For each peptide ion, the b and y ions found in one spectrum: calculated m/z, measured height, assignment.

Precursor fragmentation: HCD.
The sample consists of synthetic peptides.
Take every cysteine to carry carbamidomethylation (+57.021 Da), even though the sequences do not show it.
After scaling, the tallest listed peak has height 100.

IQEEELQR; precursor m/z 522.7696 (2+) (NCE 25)
```
175.119|8 "y1"
242.150|77 "b2"
273.156|1 "y4++"
303.178|8 "y2"
337.677|1 "y5++"
371.193|11 "b3"
402.198|1 "y6++"
416.262|9 "y3"
466.228|32 "y7++"
500.235|2 "b4"
545.304|10 "y4"
629.278|2 "b5"
674.347|19 "y5"
742.362|1 "b6"
803.389|100 "y6"
870.420|1 "b7"
931.448|10 "y7"
```

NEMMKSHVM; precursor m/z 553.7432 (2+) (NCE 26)
```
150.058|49 "y1"
244.093|93 "b2"
249.127|36 "y2"
375.133|36 "b3"
386.186|10 "y3"
429.683|71 "b7++"
432.200|27 "y7++"
473.218|20 "y4"
479.218|100 "b8++"
496.722|16 "y8++"
601.313|31 "y5"
732.353|58 "y6"
858.360|62 "b7"
863.394|90 "y7"
957.428|48 "b8"
```

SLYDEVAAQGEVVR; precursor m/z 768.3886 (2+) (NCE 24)
```
175.119|9 "y1"
201.123|20 "b2"
274.187|8 "y2"
364.187|7 "b3"
373.256|9 "y3"
415.230|1 "y8++"
464.764|1 "y9++"
479.214|12 "b4"
502.298|5 "y4"
529.285|1 "y10++"
559.320|38 "y5"
586.799|1 "y11++"
608.256|18 "b5"
668.331|12 "y12++"
687.378|33 "y6"
707.325|15 "b6"
724.873|1 "y13++"
758.416|60 "y7"
778.362|10 "b7"
829.453|100 "y8"
849.399|7 "b8"
928.521|32 "y9"
977.457|4 "b9"
1034.479|2 "b10"
1057.564|13 "y10"
1163.521|2 "b11"
1172.591|21 "y11"
1262.590|1 "b12"
1335.654|11 "y12"
1361.658|1 "b13"
```

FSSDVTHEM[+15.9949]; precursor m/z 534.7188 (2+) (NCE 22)
```
166.053|6 "y1"
235.108|75 "b2"
267.105|1 "y4++"
295.096|4 "y2"
316.639|1 "y5++"
322.140|2 "b3"
374.153|1 "y6++"
417.669|9 "y7++"
432.155|10 "y3"
437.167|9 "b4"
461.185|8 "y8++"
533.202|33 "y4"
536.235|8 "b5"
632.271|15 "y5"
637.283|1 "b6"
747.298|18 "y6"
774.342|2 "b7"
834.330|100 "y7"
903.384|6 "b8"
921.362|40 "y8"
```

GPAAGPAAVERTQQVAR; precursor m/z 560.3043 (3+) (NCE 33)
```
155.081|28 "b2"
175.119|8 "y1"
226.119|32 "b3"
246.156|1 "y2"
297.156|10 "b4"
345.224|1 "y3"
354.177|6 "b5"
429.749|3 "y7++"
494.270|1 "y8++"
543.804|3 "y9++"
614.841|4 "y11++"
663.368|61 "y12++"
691.879|100 "y13++"
692.373|63 "b9"
702.389|2 "y6"
727.397|65 "y14++"
762.916|59 "y15++"
```

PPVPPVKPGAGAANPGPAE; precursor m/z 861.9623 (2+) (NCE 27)
```
148.060|1 "y1"
195.113|2 "b2"
219.098|1 "y2"
294.181|13 "b3"
316.150|22 "y3"
373.172|5 "y4"
391.234|2 "b4"
470.225|100 "y5"
534.814|1 "b12++"
570.332|5 "b13++"
584.267|6 "y6"
587.355|3 "b6"
627.354|8 "b14++"
655.305|1 "y7"
675.880|6 "b15++"
704.391|13 "b16++"
715.375|6 "y16++"
715.450|4 "b7"
752.917|2 "b17++"
764.910|1 "y17++"
783.363|1 "y9"
788.436|11 "b18++"
812.503|1 "b8"
813.436|1 "y18++"
869.524|1 "b9"
940.561|2 "b10"
997.583|1 "b11"
1008.474|4 "y12"
1068.620|3 "b12"
1136.569|1 "y13"
1139.657|8 "b13"
1253.700|48 "b14"
1332.691|1 "y15"
1407.774|6 "b16"
1429.743|6 "y16"
1528.812|1 "y17"
```

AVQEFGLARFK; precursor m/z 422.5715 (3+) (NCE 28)
```
147.113|13 "y1"
171.113|53 "b2"
261.163|3 "y4++"
294.181|17 "y2"
299.171|7 "b3"
317.705|8 "y5++"
346.216|33 "y6++"
419.750|60 "y7++"
450.282|16 "y3"
484.272|27 "y8++"
521.319|82 "y4"
548.301|70 "y9++"
597.835|18 "y10++"
634.404|26 "y5"
691.425|100 "y6"
838.493|95 "y7"
967.536|22 "y8"
```

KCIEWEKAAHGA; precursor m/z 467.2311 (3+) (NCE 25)
```
147.076|26 "y2"
277.656|9 "y6++"
426.210|29 "y5"
435.217|30 "y8++"
531.260|15 "b4"
554.305|22 "y6"
556.280|24 "y10++"
627.308|51 "b10++"
636.296|100 "y11++"
655.819|10 "b11++"
683.347|10 "y7"
717.339|15 "b5"
```

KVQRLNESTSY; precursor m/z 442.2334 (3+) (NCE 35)
```
182.081|100 "y1"
228.171|2 "b2"
269.113|16 "y2"
356.229|1 "b3"
370.232|3 "b6++"
434.754|12 "b7++"
478.270|16 "b8++"
528.793|9 "b9++"
572.309|5 "b10++"
625.414|1 "b5"
868.500|3 "b7"
955.532|2 "b8"
```

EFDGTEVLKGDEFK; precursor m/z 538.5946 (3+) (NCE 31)
```
147.113|19 "y1"
277.118|3 "b2"
294.181|32 "y2"
362.187|3 "y6++"
418.729|3 "y7++"
423.224|8 "y3"
468.263|11 "y8++"
532.785|27 "y9++"
583.309|20 "y10++"
595.272|39 "y5"
596.280|9 "b11++"
611.819|81 "y11++"
669.333|100 "y12++"
723.367|35 "y6"
742.867|6 "y13++"
836.451|40 "y7"
935.520|18 "y8"
1064.562|9 "y9"
```

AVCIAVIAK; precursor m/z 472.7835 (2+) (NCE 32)
```
147.113|25 "y1"
171.113|43 "b2"
218.150|28 "y2"
331.143|23 "b3"
331.234|36 "y3"
387.731|24 "y7++"
430.302|21 "y4"
437.265|3 "y8++"
444.228|49 "b4"
501.340|74 "y5"
515.265|8 "b5"
614.333|2 "b6"
614.424|45 "y6"
774.454|100 "y7"
873.523|2 "y8"
```

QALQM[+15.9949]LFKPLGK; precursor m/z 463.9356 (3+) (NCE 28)
```
147.113|13 "y1"
200.103|9 "b2"
204.134|21 "y2"
207.639|5 "y4++"
271.687|12 "y5++"
313.187|14 "b3"
317.218|5 "y3"
345.221|18 "y6++"
401.763|16 "y7++"
414.271|76 "y4"
441.246|2 "b4"
475.281|97 "y8++"
539.310|100 "y9++"
542.366|26 "y5"
588.281|2 "b5"
595.852|90 "y10++"
622.347|15 "b11++"
631.370|26 "y11++"
689.434|44 "y6"
802.519|20 "y7"
949.554|13 "y8"
```